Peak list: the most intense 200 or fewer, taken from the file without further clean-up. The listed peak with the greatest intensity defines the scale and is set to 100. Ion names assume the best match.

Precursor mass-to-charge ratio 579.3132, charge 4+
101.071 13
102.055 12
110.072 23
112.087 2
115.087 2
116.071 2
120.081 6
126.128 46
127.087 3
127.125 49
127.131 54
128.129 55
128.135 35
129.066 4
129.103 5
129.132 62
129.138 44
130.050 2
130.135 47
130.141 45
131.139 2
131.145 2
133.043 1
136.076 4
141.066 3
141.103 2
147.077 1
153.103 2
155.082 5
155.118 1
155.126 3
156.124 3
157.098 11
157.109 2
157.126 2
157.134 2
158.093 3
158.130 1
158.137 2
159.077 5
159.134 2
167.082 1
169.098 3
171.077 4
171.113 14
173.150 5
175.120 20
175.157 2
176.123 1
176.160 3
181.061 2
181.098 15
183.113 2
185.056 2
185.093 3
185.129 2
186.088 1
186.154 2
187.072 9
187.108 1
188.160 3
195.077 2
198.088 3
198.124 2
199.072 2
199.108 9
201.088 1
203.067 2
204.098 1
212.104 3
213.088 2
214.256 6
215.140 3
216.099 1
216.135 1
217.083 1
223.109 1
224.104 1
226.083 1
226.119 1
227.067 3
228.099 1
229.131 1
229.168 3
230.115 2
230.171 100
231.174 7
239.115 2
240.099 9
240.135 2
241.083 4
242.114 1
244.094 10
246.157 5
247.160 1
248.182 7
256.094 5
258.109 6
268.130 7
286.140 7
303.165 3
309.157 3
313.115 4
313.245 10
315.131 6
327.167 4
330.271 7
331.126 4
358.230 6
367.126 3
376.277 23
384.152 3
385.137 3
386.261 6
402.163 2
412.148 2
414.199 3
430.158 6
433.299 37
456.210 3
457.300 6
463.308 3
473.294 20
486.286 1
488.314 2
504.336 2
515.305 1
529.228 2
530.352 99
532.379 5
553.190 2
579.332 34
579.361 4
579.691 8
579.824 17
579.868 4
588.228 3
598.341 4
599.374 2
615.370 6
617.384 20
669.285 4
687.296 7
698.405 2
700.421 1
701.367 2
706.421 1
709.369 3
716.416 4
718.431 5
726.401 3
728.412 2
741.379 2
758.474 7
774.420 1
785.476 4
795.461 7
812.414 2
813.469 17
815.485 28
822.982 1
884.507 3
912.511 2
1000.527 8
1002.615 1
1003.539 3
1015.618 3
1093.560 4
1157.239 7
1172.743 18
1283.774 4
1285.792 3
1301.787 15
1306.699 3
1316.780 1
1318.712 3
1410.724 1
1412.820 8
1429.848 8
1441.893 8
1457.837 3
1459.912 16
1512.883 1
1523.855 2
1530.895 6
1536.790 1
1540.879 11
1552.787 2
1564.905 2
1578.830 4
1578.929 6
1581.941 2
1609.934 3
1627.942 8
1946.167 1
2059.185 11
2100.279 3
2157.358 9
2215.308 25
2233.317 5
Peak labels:
376.277	y_1 +K[TMT6plex]
433.299	y_2 +G
530.352	y_3 +P
617.384	y_4 +S
718.431	y_5 +T
815.485	y_6 +P
1172.743	y_7 +K[TMT6plex]
1301.787	y_8 +E
1429.848	y_9 +Q
1530.895	y_10 +T
1627.942	y_11 +P
157.098	b_2 +VG
286.140	b_3 +E
414.199	b_4 +Q
529.228	b_5 +D
687.296	b_7 +SA
599.374	y_4-H2O
700.421	y_5-H2O
1283.774	y_8-H2O
1412.820	y_9-NH3
706.421	y_9-H2O^2+
1512.883	y_10-H2O
1609.934	y_11-H2O
884.507	y_13-H2O^2+
268.130	b_3-H2O
669.285	b_7-H2O
741.379	b_12-H2O^2+
224.104	int SPG-H2O
242.114	int SPG
309.157	int PTQ-H2O
313.115	int QDS-H2O
315.131	int GEQ
327.167	int PTQ
331.126	int QDS
402.163	int QDSA
430.158	int GEQD
456.210	int PTQE
615.370	int QEK[TMT6plex]
716.416	int TQEK[TMT6plex]
813.469	int PTQEK[TMT6plex]
101.071	imm Q
102.055	imm E
230.171	whole tag
126.128	reporter
127.125	reporter
127.131	reporter
128.129	reporter
128.135	reporter
129.132	reporter
129.138	reporter
130.135	reporter
130.141	reporter
131.139	reporter
131.145	reporter
231.174	whole tag isotope
Possible peptides:
- VGEQDSAPTQEK[TMT6plex]PTSPGK[TMT6plex] (0.99)
PTMs: a TMT 6/10/11-plex tag on K12 and a TMT 6/10/11-plex tag on K18; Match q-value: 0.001; Protein match: Sorbin and SH3 domain-containing protein 1 (SORBS1, Q9BX66); Location: 336-353; Organism: Homo sapiens

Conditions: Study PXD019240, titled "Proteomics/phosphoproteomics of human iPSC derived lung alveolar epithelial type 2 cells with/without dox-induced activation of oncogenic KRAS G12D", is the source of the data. The sample derives from Homo sapiens. Experimental condition: strain: iPSC line with NKX2-1 GFP and SFTPC tdTomato reporters; material: iPSC-derived alveolar epithelial type 2 cells; genotype: doxycycline-inducible KRAS G12D in AAVS1; extract: whole proteome; tmt mix: doxycycline vs vehicle. Protein digestion was performed with trypsin. Analysis was carried out on Q Exactive HF-X. Charge deconvolution was applied to those fragments whose charge was readable.